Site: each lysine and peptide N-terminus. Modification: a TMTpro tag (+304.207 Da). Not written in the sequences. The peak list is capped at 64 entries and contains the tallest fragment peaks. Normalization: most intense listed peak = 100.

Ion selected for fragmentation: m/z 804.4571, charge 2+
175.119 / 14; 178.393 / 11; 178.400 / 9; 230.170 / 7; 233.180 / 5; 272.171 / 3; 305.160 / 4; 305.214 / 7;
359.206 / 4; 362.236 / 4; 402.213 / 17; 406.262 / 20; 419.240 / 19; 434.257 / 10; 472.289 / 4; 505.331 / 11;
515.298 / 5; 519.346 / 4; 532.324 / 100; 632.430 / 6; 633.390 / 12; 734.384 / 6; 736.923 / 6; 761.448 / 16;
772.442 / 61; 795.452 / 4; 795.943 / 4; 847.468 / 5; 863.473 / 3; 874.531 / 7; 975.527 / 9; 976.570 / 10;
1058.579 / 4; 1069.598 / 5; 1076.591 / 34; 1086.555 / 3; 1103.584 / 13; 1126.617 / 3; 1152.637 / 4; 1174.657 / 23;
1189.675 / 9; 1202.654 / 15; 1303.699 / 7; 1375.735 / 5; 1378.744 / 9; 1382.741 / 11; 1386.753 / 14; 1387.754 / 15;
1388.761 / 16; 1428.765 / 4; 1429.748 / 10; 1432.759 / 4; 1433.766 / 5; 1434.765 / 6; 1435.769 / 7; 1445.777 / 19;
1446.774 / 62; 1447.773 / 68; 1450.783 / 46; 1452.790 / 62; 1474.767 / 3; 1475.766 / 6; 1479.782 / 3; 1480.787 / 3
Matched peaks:
ion	m/z
y1 +R	175.12
y3 +PF	419.24
y4 +L	532.32
y6 +SD	734.38
y7 +I	847.47
y8 +Q	975.53
y9 +Q	1103.58
y10 +V	1202.65
b1 +T	406.26
b2 +V	505.33
b3 +Q	633.39
b4 +Q	761.45
b5 +I	874.53
b7 +SD	1076.59
b8 +L	1189.68
y2-NH3	305.16
y3-NH3	402.21
y4-NH3	515.30
y9-NH3	1086.56
b7-H2O	1058.58
prec-H2O^2	795.45
prec-NH3^2	795.94
tag ion	305.21
Assignment: TVQQISDLPFR
Estimated confidence: 99%
PTMs: only the fixed ones
Elemental formula: C66[13C]7H119N17[15N]2O21
Calculated mass: 1606.9003 Da
Mass error: -0.4 ppm
Share of listed intensity explained: 37%
Bond coverage: 8 of 10
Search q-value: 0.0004
Source protein: Mitochondrial import inner membrane translocase subunit TIM22 (TIM22, Q12328)
Protein's organism: Saccharomyces cerevisiae
Order taken from the database: S6-D7, P9-F10

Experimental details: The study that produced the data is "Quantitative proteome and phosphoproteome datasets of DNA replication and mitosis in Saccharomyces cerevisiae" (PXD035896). The biological material was derived from Saccharomyces cerevisiae. The sample: strain: W303; material: cells; genotype: wild type; medium: YEPD (yeast extract, peptone, glucose); method: TMT isobaric labelling. Proteins were cut into peptides with trypsin. Fragmentation by HCD.